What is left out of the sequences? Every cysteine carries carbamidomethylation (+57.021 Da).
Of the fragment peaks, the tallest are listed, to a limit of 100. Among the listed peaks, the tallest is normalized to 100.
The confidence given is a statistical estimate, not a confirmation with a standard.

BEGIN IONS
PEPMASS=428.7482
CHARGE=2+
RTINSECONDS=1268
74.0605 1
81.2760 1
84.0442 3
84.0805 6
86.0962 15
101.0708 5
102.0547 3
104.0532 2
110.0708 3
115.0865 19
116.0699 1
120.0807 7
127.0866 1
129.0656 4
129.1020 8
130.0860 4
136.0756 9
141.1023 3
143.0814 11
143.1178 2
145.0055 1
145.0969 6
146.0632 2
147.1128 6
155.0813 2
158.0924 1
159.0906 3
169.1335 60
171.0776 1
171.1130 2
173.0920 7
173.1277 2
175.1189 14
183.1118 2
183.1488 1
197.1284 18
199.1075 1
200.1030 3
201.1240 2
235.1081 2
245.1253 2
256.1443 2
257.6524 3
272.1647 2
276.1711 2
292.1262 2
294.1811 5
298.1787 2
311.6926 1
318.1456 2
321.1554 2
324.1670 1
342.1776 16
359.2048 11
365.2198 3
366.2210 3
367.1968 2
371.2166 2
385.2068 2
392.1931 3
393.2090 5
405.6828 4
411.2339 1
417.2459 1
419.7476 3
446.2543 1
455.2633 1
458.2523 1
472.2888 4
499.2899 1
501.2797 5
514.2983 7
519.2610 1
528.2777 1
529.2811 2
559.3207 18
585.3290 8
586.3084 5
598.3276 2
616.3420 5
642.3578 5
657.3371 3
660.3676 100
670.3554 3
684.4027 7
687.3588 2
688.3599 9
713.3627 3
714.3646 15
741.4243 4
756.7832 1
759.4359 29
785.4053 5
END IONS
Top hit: PVTSLPSR
P(correct): 99%
Mods: none | Monoisotopic mass: 855.4814 Da | Precursor mass error: +0.5 ppm | Intensity explained: 55% | Protein match: Transmembrane protein (TGME49_269260, S8EY50) | Species: Toxoplasma gondii | Observed mass: 855.482 Da | Residues the ladder does not order: P6-S7
Peak assignments: imm(T) = 74.0605, imm(L/I) = 86.0962, y1-NH3 = 158.0924, a2 = 169.1335, int(VT-CO) = 173.1277, y1 = 175.1189, int(VT-H2O) = 183.1118, b2 = 197.1284, int(VT) = 201.1240, y2-NH3 = 245.1253, b3 = 298.1787, y3-NH3 = 342.1776, y3 = 359.2048, b4-H2O = 367.1968, y7-H2O^2 = 371.2166, b4 = 385.2068, parent-H2O^2 = 419.7476, y4-NH3 = 455.2633, y4 = 472.2888, y5 = 559.3207, y6-H2O = 642.3578, y6 = 660.3676, y7-H2O = 741.4243, y7 = 759.4359

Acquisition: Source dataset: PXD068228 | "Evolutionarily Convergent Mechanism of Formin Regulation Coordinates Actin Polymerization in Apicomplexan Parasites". The sample is from Toxoplasma gondii ME49. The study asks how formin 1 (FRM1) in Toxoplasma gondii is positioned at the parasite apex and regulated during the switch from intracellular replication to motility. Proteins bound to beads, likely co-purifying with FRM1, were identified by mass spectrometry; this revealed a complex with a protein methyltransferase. The sample: strain: ME49; extract: in-gel tryptic digest. The proteins underwent trypsin digestion. The mass spectrometer was Orbitrap Eclipse.